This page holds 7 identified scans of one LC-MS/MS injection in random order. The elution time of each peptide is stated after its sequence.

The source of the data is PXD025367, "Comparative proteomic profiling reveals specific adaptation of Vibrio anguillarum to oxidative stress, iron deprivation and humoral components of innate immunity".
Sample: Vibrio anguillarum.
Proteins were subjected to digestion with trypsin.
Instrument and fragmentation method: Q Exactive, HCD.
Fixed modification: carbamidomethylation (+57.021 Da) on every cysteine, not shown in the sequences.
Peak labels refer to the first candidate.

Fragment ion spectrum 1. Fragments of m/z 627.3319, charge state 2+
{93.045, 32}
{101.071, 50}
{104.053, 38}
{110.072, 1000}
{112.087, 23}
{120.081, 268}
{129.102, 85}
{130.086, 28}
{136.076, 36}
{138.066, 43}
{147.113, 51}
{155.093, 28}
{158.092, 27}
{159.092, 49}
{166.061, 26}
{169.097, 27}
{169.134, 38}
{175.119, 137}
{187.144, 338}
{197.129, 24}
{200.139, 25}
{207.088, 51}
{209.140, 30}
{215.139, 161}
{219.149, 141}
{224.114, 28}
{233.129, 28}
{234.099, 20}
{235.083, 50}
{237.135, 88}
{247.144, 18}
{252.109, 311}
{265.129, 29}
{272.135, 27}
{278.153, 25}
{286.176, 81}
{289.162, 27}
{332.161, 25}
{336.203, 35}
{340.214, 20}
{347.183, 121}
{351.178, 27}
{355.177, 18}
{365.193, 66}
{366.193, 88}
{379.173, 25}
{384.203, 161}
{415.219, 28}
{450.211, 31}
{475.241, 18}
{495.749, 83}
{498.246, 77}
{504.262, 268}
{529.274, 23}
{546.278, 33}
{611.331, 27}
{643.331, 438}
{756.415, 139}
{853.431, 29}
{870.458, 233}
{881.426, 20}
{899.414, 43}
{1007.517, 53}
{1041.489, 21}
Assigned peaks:
  175.119 y1
  289.162 y2
  475.241 y3
  546.278 y4
  643.331 y5
  756.415 y6
  870.458 y7
  1007.517 y8
  504.262 y8²⁺
  247.144 b2
  384.203 b3
  498.246 b4
  611.331 b5
  158.092 y1-NH3
  272.135 y2-NH3
  853.431 y7-NH3
  495.749 y8-NH3²⁺
  366.193 b3-H2O
  219.149 a2
  169.097 PA internal
  209.140 VH-CO internal
  224.114 HN-CO internal
  237.135 VH internal
  252.109 HN internal
  351.178 VHN internal
  355.177 PAW internal
  365.193 HNL internal
  110.072 imm. H
  112.087 imm. R-NH3
  120.081 imm. F
  159.092 imm. W
Interpretation: FVHNLPAWNR
Match confidence: confident, 99%
RT (min): 18.3

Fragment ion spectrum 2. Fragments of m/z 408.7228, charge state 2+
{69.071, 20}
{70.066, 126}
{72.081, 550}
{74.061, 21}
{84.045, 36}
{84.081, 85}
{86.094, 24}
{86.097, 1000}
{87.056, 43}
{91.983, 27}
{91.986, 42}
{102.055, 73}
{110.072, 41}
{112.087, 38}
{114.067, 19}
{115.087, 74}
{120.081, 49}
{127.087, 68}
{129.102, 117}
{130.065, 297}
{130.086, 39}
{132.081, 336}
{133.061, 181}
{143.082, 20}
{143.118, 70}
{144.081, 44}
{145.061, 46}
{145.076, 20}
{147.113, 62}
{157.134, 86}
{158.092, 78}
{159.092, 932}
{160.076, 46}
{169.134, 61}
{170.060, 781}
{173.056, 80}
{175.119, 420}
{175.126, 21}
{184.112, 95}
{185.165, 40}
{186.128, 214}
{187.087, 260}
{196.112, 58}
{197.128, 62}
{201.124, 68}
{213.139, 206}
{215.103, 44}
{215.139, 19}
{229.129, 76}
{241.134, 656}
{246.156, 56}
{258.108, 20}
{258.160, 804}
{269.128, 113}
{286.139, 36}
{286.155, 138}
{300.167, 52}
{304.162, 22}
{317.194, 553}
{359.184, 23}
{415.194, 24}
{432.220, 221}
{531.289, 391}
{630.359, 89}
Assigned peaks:
  175.119 y1
  246.156 y2
  317.194 y3
  432.220 y4
  531.289 y5
  630.359 y6
  286.155 b2
  158.092 y1-NH3
  229.129 y2-NH3
  300.167 y3-NH3
  415.194 y4-NH3
  258.160 a2
  115.087 AA-CO internal
  143.082 AA internal
  215.103 VD internal
  258.108 DAA internal
  286.139 VDA internal
  72.081 imm. V
  112.087 imm. R-NH3
  159.092 imm. W
Interpretation: WVVDAAR
Match confidence: confident, 99%
RT (min): 16.4

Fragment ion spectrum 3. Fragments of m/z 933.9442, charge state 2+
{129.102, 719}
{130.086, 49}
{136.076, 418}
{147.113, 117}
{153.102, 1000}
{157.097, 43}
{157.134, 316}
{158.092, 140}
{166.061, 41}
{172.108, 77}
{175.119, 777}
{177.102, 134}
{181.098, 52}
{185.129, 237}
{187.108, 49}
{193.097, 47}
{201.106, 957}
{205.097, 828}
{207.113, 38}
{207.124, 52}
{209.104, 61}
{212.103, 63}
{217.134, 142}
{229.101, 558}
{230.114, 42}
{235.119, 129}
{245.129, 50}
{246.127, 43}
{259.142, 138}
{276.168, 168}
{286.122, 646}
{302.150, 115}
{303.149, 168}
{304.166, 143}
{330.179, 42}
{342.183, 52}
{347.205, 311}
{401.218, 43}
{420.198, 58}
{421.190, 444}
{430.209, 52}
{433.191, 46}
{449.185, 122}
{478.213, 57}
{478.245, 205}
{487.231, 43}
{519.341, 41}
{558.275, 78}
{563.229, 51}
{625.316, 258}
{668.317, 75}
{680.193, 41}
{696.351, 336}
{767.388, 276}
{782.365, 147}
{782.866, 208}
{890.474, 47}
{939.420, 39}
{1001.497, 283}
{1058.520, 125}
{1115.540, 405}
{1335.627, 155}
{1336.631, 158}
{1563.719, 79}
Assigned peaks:
  175.119 y1
  276.168 y2
  347.205 y3
  478.245 y4
  625.316 y5
  696.351 y6
  767.388 y7
  1001.497 y9
  1058.520 y10
  1115.540 y11
  558.275 y11²⁺
  1335.627 y13
  668.317 y13²⁺
  1563.719 y15
  782.365 y15²⁺
  205.097 b2
  304.166 b3
  401.218 b4
  158.092 y1-NH3
  259.142 y2-NH3
  330.179 y3-NH3
  177.102 a2
  129.102 GV-CO internal
  157.097 GV internal
  201.106 PM-CO internal
  207.124 PH-CO internal
  209.104 HA internal
  212.103 GGP internal
  229.101 PM internal
  235.119 PH internal
  286.122 PMG internal
  421.190 AAFM internal
  449.185 PMGY internal
  563.229 PMGYGG internal
  136.076 imm. Y
  782.866 y15²⁺ M+1
  1336.631 y13 M+1
Interpretation: FGVPMGYGGPHAAFMATR
Match confidence: confident, 99%
RT (min): 27.6

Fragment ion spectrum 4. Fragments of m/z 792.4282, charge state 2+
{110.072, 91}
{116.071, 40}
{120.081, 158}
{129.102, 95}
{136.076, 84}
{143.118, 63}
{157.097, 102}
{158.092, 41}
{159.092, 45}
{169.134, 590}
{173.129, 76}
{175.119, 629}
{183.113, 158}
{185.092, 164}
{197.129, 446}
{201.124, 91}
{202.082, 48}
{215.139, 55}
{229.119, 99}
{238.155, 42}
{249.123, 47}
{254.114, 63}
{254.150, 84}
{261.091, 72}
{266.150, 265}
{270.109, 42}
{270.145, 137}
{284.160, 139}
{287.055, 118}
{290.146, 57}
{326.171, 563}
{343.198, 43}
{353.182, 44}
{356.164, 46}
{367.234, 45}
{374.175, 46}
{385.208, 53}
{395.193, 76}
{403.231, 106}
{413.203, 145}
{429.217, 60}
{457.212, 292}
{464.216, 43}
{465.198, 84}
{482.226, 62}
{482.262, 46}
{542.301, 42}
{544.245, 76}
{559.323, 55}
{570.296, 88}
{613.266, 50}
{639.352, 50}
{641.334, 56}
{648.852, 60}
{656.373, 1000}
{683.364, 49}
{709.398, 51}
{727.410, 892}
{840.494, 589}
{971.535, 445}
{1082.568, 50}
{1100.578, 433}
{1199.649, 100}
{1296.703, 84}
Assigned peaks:
  175.119 y1
  290.146 y2
  403.231 y3
  559.323 y5
  656.373 y6
  727.410 y7
  840.494 y8
  971.535 y9
  1100.578 y10
  1199.649 y11
  1296.703 y12
  648.852 y12²⁺
  201.124 b2
  385.208 b4
  158.092 y1-NH3
  639.352 y6-NH3
  709.398 y7-H2O
  683.364 y13-H2O²⁺
  183.113 b2-H2O
  270.145 b3-H2O
  173.129 a2
  129.102 GV-CO internal
  157.097 GV internal
  169.134 PV-CO internal
  185.092 SP internal
  197.129 PV internal
  229.119 VE internal
  254.150 PGV internal
  261.091 EM internal
  266.150 SPV-H2O internal
  284.160 SPV internal
  326.171 PVE internal
  356.164 EMI-H2O internal
  367.234 PGVI internal
  374.175 EMI internal
  413.203 SPVE internal
  457.212 PVEM internal
  482.262 PGVID internal
  570.296 PVEMI internal
  641.334 PVEMIA internal
Interpretation: LSSPVEMIAPGVIDR
Match confidence: confident, 99%
RT (min): 38.3

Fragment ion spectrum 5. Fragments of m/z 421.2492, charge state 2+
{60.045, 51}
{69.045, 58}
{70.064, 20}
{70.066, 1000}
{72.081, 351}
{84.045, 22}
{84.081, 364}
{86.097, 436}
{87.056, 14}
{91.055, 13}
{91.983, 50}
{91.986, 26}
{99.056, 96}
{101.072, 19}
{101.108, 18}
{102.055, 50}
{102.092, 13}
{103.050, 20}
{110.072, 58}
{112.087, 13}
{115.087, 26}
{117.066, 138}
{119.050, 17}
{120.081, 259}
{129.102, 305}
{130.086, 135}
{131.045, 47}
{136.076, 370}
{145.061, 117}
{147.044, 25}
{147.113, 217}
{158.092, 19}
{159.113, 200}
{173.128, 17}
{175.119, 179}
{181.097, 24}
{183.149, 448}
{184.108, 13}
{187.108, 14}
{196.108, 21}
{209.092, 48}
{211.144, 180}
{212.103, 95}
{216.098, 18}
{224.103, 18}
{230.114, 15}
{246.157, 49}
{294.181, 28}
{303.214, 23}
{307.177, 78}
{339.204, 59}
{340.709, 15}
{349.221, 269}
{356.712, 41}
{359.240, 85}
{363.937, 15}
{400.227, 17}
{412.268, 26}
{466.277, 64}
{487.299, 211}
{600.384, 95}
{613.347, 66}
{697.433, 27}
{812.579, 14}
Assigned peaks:
  175.119 y1
  246.157 y2
  359.240 y3
  487.299 y4
  600.384 y5
  697.433 y6
  349.221 y6²⁺
  145.061 b2
  158.092 y1-NH3
  340.709 y6-NH3²⁺
  224.103 b3-H2O
  117.066 a2
  339.204 PLQ internal
  60.045 imm. S
  70.066 imm. P
  84.045 imm. Q-NH3
  86.097 imm. L/I
  101.072 imm. Q
  112.087 imm. R-NH3
Interpretation: GSPLQIAR
Match confidence: confident, 99%
RT (min): 15.8

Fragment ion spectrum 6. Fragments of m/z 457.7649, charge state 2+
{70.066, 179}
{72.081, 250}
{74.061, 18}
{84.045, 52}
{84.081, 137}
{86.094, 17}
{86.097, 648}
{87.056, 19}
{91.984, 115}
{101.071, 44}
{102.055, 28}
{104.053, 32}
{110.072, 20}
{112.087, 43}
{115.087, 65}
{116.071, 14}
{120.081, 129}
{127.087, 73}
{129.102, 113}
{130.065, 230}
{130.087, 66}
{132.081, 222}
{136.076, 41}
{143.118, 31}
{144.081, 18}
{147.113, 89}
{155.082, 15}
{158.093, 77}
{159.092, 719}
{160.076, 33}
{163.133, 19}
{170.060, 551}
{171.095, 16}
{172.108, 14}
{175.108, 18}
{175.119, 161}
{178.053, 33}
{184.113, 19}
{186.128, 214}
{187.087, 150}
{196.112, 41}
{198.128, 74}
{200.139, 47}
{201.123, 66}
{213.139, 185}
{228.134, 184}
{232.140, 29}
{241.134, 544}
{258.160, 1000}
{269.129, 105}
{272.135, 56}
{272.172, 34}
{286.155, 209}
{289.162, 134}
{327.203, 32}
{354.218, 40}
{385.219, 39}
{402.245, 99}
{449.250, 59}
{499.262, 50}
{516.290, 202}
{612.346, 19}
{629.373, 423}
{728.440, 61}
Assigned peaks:
  175.119 y1
  232.140 y2
  289.162 y3
  402.245 y4
  516.290 y5
  629.373 y6
  728.440 y7
  286.155 b2
  158.093 y1-NH3
  272.135 y3-NH3
  385.219 y4-NH3
  499.262 y5-NH3
  612.346 y6-NH3
  258.160 a2
  449.250 prec-NH3²⁺
  200.139 LN-CO internal
  228.134 LN internal
  327.203 VLN internal
  72.081 imm. V
  86.097 imm. L/I
  87.056 imm. N
  112.087 imm. R-NH3
  159.092 imm. W
Interpretation: WVLNLGGR
Match confidence: confident, 99%
RT (min): 28.6

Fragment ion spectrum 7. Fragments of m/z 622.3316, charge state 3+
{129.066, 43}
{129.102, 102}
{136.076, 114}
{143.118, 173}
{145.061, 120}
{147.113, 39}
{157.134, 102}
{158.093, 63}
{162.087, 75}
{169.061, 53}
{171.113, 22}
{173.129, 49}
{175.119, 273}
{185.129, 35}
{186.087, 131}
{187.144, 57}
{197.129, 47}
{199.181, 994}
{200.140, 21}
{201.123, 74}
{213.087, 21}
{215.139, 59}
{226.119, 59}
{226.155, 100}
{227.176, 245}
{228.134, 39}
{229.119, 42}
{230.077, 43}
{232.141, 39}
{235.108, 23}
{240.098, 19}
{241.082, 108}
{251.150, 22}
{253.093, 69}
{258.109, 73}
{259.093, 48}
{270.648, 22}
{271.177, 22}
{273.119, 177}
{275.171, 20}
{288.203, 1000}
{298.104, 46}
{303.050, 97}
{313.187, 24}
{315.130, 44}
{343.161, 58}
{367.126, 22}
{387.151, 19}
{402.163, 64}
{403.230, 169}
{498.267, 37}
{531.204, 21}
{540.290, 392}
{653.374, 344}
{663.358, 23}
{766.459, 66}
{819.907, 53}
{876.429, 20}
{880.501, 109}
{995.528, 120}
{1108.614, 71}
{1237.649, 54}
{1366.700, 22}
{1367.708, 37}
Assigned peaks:
  175.119 y1
  288.203 y2
  403.230 y3
  540.290 y4
  270.648 y4²⁺
  653.374 y5
  766.459 y6
  880.501 y7
  995.528 y8
  498.267 y8²⁺
  1108.614 y9
  1237.649 y10
  1366.700 y11
  819.907 y14²⁺
  227.176 b2
  158.093 y1-NH3
  271.177 y2-NH3
  199.181 a2
  145.061 SG internal
  173.129 LS-CO internal
  186.087 GQ internal
  200.140 NI-CO internal
  201.123 LS internal
  228.134 NI internal
  229.119 LD internal
  230.077 DN internal
  240.098 QE-H2O internal
  241.082 EE-H2O internal
  251.150 IH internal
  253.093 HD internal
  258.109 QE internal
  259.093 EE internal
  273.119 SGQ internal
  315.130 GQE internal
  343.161 LDN internal
  387.151 QEE internal
  402.163 SGQE internal
  1367.708 y11 M+1
Interpretation: LLSGQEELDNIIHDLR
Match confidence: confident, 99%
RT (min): 42.3